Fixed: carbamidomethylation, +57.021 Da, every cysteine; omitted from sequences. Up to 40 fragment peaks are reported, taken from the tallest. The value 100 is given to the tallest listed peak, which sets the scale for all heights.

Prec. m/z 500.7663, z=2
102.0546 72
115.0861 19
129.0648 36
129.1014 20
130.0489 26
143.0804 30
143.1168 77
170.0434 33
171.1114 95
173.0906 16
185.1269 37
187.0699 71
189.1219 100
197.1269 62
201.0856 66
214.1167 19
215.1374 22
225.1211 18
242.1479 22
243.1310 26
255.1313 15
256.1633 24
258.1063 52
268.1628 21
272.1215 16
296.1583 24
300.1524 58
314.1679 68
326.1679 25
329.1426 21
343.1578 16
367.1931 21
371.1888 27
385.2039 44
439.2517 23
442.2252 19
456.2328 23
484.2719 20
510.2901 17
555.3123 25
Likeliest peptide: VAELAAAGELG
Reliability: near certain
Close rivals: none in contention
Modified residues: none
Elemental formula: C43H73N11O16
Calculated monoisotopic mass: 999.5237 Da
Bonds covered: 5 of 10
Source protein: Probable cytosol aminopeptidase (pepA, Q9S2Q7)
Location: 507-517
Order not shown by the fragments: V1-A2, L4-A5, A7-E9, L10-G11
Explained peaks: 189.1219 [y2] | 171.1114 [b2] | 300.1524 [b3] | 484.2719 [b5] | 555.3123 [b6] | 143.1168 [a2] | 214.1167 [int. AAA] | 256.1633 [int. LAA] | 258.1063 [int. AGE] | 296.1583 [int. AEL-H2O] | 314.1679 [int. AEL] | 329.1426 [int. AAGE] | 371.1888 [int. AGEL] | 385.2039 [int. AELA] | 102.0546 [Imm-E]

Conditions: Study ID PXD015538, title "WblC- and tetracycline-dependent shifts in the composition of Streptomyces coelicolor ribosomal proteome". Taxon: Streptomyces coelicolor A3(2). Recorded for this sample: strain: A3(2); material: 70S ribosome fraction; genotype: wblC deletion mutant; treatment: tetracycline; dose: 0.25 µg/ml; time: 2 h. The proteins were cleaved with trypsin. Instrument = Q Exactive; fragmentation = HCD.